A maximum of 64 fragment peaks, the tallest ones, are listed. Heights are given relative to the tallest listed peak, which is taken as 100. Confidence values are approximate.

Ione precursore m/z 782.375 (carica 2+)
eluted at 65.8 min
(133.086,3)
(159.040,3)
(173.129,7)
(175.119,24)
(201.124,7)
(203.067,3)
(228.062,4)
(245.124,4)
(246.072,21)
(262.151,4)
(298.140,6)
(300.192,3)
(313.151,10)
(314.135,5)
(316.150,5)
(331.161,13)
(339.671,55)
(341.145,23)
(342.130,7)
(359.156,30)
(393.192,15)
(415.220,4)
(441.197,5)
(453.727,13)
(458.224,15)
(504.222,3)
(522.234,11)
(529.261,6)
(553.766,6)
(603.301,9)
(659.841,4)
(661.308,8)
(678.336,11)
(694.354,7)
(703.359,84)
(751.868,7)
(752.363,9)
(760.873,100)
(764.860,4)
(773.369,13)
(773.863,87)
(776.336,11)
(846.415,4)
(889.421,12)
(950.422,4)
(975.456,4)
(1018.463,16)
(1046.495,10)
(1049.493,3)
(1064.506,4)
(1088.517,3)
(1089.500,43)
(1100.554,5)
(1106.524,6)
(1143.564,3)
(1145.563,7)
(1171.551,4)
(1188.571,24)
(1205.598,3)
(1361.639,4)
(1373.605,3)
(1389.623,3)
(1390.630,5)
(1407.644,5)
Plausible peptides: {"[+43.0058]-DSIVAELDREMSR": 0.99}
PTMs: carbamylation on the N-terminus | Intensity explained: 68% | Cleavages seen: 11 of 12 | Source protein: Coatomer subunit epsilon (COPE, O14579) | Taxon: Homo sapiens | Neutral mass: 1562.735 Da
Annotated peaks: b1 159.040; internal-SI-CO 173.129; y1 175.119; internal-SI 201.124; b2-H2O 228.062; y2-NH3 245.124; b2 246.072; y2 262.151; internal-SIV 300.192; a3 331.161; b3-H2O 341.145; b3 359.156; y3 393.192; y7++ 453.727; b4 458.224; y4-H2O 504.222; y4 522.234; b5 529.261; y9++ 553.766; y10++ 603.301; y11++ 659.841; y5-NH3 661.308; y5 678.336; y12-H2O++ 694.354; y12++ 703.359; p-H2O++ 773.369; p-NH3++ 773.863; y6-NH3 776.336; y7-NH3 889.421; y8-NH3 1018.463; y9-H2O 1088.517; y9-NH3 1089.500; y9 1106.524; a10 1143.564; b10 1171.551; y10-NH3 1188.571; y10 1205.598; a12 1361.639; b12 1389.623; b12 M+1 1390.630

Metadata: Sample from Homo sapiens. The sample: clinical group: histologically normal; time: adult; material: monocytes; extract: basic reversed-phase peptide fractionation; method: basic reversed-phase fractionation, LTQ Orbitrap Elite; fraction: 20. Digestion was done with trypsin. Dissociation method: HCD.